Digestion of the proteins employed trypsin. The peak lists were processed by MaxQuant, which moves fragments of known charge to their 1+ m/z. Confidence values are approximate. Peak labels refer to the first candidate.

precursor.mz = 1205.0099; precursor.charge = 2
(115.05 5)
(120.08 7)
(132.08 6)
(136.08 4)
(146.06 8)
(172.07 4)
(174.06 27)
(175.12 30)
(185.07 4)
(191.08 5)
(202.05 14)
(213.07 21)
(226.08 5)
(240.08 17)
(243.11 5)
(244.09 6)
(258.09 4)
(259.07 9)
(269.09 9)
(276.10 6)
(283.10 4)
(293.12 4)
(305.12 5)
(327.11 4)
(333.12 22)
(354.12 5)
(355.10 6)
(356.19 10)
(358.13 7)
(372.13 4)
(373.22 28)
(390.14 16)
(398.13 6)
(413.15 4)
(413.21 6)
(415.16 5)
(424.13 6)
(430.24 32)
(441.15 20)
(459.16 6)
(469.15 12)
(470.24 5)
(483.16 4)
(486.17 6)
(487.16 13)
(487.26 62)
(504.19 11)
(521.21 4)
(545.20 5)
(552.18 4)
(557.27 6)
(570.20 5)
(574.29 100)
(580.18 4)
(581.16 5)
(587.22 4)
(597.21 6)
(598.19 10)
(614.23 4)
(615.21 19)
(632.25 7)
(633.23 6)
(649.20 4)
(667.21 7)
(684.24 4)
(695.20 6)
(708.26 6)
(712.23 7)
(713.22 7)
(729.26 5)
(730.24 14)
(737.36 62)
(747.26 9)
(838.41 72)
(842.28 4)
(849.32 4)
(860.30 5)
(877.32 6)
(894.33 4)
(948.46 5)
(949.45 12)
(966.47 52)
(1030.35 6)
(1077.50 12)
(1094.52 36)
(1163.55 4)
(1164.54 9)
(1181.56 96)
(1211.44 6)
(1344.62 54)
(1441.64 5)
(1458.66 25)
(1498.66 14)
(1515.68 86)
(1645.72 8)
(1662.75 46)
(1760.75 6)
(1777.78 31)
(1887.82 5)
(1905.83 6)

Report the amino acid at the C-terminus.
Arginine, symbol R.

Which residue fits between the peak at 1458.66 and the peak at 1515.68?
The observed gap, 57.02, agrees with the residue mass of glycine (G), 57.02.

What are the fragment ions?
{"115.05": "b2", "120.08": "imm(F)", "136.08": "imm(Y)", "172.07": "internal GN", "175.12": "y1", "243.11": "internal NQ", "244.09": "internal QD", "276.10": "internal GW[Dioxidation]", "305.12": "a3", "333.12": "b3", "356.19": "y3-NH3", "358.13": "internal NQD", "372.13": "b4-H2O", "373.22": "y3", "390.14": "b4", "413.21": "y4-NH3", "415.16": "internal GNQD", "430.24": "y4", "470.24": "y5-NH3", "486.17": "b5-H2O", "487.16": "b5-NH3", "487.26": "y5", "504.19": "b5", "557.27": "y6-NH3", "574.29": "y6", "614.23": "b6-H2O", "615.21": "b6-NH3", "632.25": "b6", "729.26": "b7-H2O", "730.24": "b7-NH3", "737.36": "y7", "747.26": "b7", "838.41": "y8", "877.32": "b8-NH3", "894.33": "b8", "948.46": "y9-H2O", "949.45": "y9-NH3", "966.47": "y9", "1077.50": "y10-NH3", "1094.52": "y10", "1163.55": "y11-H2O", "1181.56": "y11", "1211.44": "b11-NH3", "1344.62": "y12", "1441.64": "y13-NH3", "1458.66": "y13", "1498.66": "y14-NH3", "1515.68": "y14", "1645.72": "y15-NH3", "1662.75": "y15", "1760.75": "y16-NH3", "1777.78": "y16", "1887.82": "y17-H2O", "1905.83": "y17"}

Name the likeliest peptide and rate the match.
GGW[Dioxidation]GNQDFGNYSQQTYSGGPTR
Chance of being right: 85%

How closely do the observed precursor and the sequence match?
Against the calculated m/z of 1205.0100, the error is -0.1 ppm.

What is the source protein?
Heterogeneous nuclear ribonucleoprotein A1, A2/B1 homolog (LOC118269926, A0A2H1VBA5, Spodoptera frugiperda), residues 256 to 277.